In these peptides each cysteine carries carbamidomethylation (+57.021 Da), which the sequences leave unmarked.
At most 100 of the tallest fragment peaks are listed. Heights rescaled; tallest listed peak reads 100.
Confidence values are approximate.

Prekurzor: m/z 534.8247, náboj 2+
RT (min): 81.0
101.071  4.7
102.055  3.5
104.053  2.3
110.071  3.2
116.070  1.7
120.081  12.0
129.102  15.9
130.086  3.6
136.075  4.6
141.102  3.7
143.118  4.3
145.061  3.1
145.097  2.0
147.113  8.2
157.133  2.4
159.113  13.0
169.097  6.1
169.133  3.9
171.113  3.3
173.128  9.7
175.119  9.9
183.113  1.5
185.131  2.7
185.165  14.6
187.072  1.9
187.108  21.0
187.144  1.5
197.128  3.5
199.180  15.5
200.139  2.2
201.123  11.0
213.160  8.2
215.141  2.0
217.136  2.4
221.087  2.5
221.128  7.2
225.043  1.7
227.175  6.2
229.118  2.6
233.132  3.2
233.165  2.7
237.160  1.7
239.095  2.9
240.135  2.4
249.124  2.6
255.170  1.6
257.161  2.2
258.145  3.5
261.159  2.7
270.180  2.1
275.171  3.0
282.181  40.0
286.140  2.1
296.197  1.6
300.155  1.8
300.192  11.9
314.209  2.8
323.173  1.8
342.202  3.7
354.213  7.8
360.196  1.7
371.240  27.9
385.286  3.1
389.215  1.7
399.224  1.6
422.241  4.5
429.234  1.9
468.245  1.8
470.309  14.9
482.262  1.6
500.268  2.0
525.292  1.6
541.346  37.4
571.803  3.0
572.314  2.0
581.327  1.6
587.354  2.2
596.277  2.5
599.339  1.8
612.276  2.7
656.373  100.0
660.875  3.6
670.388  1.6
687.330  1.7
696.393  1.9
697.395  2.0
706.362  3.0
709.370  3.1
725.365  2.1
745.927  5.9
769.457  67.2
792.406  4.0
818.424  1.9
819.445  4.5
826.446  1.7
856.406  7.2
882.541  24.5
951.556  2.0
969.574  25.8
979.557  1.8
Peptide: VSLLDAVPVR
Assignment confidence: 0.99
Competing matches: none found
Modified residues: none; Monoisotopic mass: 1067.6339 Da; Matched intensity: 69%; Bond coverage: 8 of 9; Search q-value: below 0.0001; Precursor neutral mass: 1067.635 Da; Order not shown by the fragments: P8-V9
Peak labels: y6 656.373 | y7 769.457 | b3-H2O 282.181 | y5 541.346 | y3 371.240 | y9 969.574 | y8 882.541 | b2 187.108 | internal LL-CO 199.180 | y4 470.309 | a2 159.113 | b3 300.192 | internal SL 201.123 | y1 175.119 | internal SL-CO 173.128 | y3-NH3 354.213 | internal LL 227.175 | b2-H2O 169.097 | internal AV-CO 143.118 | internal VP-CO 169.133 | internal LLD 342.202 | internal VP 197.128 | internal AV 171.113 | internal SLL 314.209 | internal LD 229.118 | y2-NH3 257.161 | internal DAV 286.140 | y9-H2O 951.556 | internal DA 187.072 | internal SLLD 429.234 | internal LDA 300.155 | b6 599.339 | b6-H2O 581.327 | internal LDAV 399.224 | internal VPV 296.197 | internal SL-H2O 183.113

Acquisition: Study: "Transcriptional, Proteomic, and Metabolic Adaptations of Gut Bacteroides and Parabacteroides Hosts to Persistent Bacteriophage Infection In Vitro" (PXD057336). Protease for the digest: trypsin. Acquisition details: instrument Orbitrap Exploris 480, fragmentation HCD.